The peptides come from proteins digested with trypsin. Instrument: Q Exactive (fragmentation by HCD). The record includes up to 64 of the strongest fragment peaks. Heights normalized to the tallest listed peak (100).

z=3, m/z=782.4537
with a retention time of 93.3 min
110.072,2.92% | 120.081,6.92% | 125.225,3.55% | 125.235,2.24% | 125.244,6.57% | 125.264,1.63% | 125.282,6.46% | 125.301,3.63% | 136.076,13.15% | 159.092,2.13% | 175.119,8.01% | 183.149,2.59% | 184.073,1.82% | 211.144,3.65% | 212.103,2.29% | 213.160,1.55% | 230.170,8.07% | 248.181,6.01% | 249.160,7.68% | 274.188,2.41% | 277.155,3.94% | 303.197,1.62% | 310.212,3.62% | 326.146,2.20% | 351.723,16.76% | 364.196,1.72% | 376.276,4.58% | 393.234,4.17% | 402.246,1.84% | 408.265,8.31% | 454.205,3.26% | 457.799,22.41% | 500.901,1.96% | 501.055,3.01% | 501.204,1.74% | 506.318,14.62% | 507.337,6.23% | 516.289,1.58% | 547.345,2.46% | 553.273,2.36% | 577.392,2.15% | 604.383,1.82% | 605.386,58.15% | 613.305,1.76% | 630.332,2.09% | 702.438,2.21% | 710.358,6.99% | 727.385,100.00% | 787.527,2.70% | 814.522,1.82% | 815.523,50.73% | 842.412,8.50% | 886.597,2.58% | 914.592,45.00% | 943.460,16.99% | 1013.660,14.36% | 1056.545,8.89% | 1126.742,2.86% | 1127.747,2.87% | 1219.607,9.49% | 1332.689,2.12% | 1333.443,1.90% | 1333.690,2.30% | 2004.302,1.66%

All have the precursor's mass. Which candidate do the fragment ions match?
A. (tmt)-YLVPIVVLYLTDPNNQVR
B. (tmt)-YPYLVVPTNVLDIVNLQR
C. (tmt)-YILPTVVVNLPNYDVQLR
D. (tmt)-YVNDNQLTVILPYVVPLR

A; (tmt)-YLVPIVVLYLTDPNNQVR.

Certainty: firm, 99%
Peak labels:
727.385  y6
605.386  b3
815.523  b5
914.592  b6
943.460  y8
506.318  b2
1013.660  b7
136.076  imm Y
1219.607  y10
1056.545  y9
842.412  y7
230.170  intact tag
175.119  y1
249.160  int. LY-CO
710.358  y6-NH3
393.234  b1
277.155  int. LY
211.144  int. PI
310.212  int. LVP
454.205  int. PNNQ
1127.747  b8 13C
1126.742  b8
787.527  a5
183.149  int. PI-CO
886.597  a6
274.188  y2
553.273  int. PNNQV
1333.690  y11 13C
212.103  int. PN
702.438  b4
326.146  int. PNN
577.392  a3
1332.689  y11
630.332  y5
402.246  y3
613.305  y5-NH3
364.196  y6++
516.289  y4
213.160  int. LV